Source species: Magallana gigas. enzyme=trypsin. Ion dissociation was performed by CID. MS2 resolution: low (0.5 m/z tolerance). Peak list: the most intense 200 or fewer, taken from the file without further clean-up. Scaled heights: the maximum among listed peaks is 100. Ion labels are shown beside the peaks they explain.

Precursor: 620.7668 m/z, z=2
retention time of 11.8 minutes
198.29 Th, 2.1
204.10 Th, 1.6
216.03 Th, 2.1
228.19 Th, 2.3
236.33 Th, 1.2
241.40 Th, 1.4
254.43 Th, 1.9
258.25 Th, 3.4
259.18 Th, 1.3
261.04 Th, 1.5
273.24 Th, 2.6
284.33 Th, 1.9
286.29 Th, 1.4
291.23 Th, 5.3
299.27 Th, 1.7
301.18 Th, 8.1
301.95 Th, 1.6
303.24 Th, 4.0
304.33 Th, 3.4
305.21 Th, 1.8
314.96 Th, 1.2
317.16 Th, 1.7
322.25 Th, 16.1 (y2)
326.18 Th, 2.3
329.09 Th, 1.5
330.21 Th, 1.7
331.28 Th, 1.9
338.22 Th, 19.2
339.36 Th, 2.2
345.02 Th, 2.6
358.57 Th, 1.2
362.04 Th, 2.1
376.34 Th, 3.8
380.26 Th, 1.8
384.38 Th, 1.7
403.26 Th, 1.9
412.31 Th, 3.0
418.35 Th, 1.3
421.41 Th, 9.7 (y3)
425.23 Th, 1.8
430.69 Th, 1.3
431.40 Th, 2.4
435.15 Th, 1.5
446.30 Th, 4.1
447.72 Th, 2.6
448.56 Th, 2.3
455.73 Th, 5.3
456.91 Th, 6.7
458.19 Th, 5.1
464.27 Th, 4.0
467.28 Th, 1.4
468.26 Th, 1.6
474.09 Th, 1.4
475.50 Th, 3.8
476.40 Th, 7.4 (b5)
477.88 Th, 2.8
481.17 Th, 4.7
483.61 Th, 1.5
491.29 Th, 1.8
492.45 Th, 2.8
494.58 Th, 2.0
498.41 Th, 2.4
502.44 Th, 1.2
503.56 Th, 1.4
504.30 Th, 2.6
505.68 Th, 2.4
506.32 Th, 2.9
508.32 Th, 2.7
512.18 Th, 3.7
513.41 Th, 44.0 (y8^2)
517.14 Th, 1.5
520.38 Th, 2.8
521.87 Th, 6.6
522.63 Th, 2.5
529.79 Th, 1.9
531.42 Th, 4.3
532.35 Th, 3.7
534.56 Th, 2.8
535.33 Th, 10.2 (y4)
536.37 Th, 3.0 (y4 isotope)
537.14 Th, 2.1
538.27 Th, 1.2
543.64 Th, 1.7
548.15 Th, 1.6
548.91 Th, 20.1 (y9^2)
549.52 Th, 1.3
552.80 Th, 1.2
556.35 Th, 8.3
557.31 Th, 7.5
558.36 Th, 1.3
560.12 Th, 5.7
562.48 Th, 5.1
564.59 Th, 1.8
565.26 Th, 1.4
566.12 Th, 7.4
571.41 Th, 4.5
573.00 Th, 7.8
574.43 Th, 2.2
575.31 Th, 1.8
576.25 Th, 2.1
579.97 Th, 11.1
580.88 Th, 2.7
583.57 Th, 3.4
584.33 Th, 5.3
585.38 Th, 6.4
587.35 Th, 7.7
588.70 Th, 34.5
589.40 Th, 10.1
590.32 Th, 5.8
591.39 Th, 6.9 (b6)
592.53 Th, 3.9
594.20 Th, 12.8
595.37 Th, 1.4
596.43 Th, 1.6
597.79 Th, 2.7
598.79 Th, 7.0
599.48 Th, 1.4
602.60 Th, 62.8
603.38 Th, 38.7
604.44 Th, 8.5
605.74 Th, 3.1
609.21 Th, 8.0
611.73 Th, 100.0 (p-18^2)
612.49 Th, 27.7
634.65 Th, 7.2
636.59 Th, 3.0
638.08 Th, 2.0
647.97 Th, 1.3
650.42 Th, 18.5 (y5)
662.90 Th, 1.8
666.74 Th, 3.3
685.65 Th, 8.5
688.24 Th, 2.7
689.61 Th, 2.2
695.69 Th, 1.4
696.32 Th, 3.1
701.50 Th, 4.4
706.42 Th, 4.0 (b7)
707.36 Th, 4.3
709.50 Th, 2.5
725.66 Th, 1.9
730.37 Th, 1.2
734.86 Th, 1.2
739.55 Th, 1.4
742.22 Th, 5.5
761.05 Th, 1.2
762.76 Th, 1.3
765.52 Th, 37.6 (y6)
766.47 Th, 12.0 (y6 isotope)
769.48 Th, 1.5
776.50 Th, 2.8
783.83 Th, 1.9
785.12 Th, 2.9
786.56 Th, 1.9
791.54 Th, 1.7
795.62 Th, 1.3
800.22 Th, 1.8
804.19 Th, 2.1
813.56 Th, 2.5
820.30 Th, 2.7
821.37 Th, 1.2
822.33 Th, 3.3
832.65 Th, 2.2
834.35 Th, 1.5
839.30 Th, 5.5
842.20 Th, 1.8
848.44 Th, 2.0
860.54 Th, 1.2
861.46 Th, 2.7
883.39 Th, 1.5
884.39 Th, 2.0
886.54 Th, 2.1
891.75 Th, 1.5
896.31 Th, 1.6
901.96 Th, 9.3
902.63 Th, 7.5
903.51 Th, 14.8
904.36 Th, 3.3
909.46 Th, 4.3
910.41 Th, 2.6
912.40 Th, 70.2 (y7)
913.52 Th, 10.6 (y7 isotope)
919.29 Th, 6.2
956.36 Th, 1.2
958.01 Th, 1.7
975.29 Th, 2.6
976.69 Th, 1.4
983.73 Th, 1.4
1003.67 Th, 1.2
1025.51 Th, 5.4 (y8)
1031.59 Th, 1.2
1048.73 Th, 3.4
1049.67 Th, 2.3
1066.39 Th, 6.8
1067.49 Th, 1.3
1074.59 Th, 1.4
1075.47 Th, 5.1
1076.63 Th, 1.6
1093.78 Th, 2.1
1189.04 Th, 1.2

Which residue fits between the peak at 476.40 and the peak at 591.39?
The gap equals 114.99 and corresponds to aspartate (D), which has a residue mass of 115.03.

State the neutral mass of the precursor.
First m/z − 1.00728, then × 2: 1239.519 Da.

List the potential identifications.
GSALM(ox)DDNVM(ox)R (near certain)

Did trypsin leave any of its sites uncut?
It has none.

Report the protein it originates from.
chitin synthase (A0A8W8N3M5), residues 1705 to 1715; the same sequence is also encoded elsewhere (other genes: 2).

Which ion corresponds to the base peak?
Peak m/z 611.73 -> p-18^2: the whole peptide after loss of water.

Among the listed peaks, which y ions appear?
y2, y3, y4, y5, y6, y7, y8 and y9.